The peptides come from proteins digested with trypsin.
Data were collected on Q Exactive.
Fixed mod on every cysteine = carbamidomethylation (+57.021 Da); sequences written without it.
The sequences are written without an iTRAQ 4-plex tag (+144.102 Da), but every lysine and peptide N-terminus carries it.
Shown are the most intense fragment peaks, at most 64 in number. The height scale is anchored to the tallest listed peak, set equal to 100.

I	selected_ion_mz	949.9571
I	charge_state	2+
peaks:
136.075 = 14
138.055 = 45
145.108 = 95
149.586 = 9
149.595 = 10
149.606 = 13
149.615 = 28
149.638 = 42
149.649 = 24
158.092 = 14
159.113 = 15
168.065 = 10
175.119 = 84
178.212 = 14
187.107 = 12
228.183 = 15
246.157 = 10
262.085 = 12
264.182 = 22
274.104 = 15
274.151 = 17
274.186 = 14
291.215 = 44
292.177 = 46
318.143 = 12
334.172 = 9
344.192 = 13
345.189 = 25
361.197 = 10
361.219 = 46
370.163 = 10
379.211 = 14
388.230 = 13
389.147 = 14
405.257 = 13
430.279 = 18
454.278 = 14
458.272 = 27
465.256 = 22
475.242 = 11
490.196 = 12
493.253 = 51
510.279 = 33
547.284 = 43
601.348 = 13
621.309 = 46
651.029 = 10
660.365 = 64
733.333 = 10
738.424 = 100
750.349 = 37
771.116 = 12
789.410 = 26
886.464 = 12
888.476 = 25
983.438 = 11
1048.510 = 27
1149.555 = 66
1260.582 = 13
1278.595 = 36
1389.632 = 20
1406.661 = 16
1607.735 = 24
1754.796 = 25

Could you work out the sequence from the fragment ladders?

Charge 2+ and m/z 949.9571 put the neutral mass of the precursor at 1897.900 Da.

y ladder from the C-terminus, baseline water + proton = 19.018:
y1 175.119: +156.101 = R
y2 274.186: +99.067 = V
y3 361.219: +87.033 = S
y? 547.284: +186.065 = a gap that may be W, or A + D, or E + G (this step gives no order)
y? 660.365: +113.081 = L/I
y? 789.410: +129.045 = E
y? 888.476: +99.066 = V
y? 1048.510: +160.034 = C(+57.02)
y? 1149.555: +101.045 = T
y? 1278.595: +129.040 = E
y? 1406.661: +128.066 = Q
y? 1607.735: +201.074 = a gap that may be N + S (this step gives no order)
What remains between the final y ion and the whole peptide (MH+)? 291.17 = F with the terminal +144.10

b ladder as read from the N-terminus, with a proton (1.007) as the base:
b1 292.177: +291.170 = F with the terminal +144.10
b2 379.211: +87.034 = S
b3 493.253: +114.042 = N
b4 621.309: +128.056 = Q
b5 750.349: +129.040 = E

These steps get as far as FSNQETCVEL[gap 186.065]SVR, leaving the gaps open. Mass does not tell L from I, so L stands for either.

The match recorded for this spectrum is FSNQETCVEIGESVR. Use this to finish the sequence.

GE weighs 186.064, for the gap of 186.065.
Calculated mass 1897.896 Da; observed 1897.900 Da.

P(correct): 0.99
Annotation: 145.108 [whole tag], 158.092 [y1-NH3], 159.113 [internal-SV-CO], 175.119 [y1], 187.107 [internal-SV], 262.085 [internal-TC], 264.182 [a1], 274.104 [internal-GES], 274.186 [y2], 292.177 [b1], 344.192 [y3-NH3], 361.197 [b2-H2O], 361.219 [y3], 379.211 [b2], 389.147 [internal-CVE], 465.256 [a3], 475.242 [b3-H2O], 490.196 [internal-ETCV], 493.253 [b3], 547.284 [y5], 621.309 [b4], 660.365 [y6], 733.333 [b5-NH3], 750.349 [b5], 789.410 [y7], 888.476 [y8], 1048.510 [y9], 1149.555 [y10], 1260.582 [y11-H2O], 1278.595 [y11], 1389.632 [y12-NH3], 1406.661 [y12], 1607.735 [y14]